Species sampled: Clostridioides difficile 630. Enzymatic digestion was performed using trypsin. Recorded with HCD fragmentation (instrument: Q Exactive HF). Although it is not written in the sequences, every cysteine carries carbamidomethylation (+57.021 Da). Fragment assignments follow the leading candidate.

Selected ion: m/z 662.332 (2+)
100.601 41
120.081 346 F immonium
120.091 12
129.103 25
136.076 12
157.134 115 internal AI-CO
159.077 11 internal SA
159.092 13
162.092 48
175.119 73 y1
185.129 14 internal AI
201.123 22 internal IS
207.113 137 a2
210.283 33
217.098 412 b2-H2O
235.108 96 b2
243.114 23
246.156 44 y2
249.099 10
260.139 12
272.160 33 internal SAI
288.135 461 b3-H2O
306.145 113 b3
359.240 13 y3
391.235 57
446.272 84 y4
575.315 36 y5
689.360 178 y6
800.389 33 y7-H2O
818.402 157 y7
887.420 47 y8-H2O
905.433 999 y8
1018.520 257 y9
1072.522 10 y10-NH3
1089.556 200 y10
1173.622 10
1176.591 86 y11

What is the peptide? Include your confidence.
FSAISENESLAR - 0.99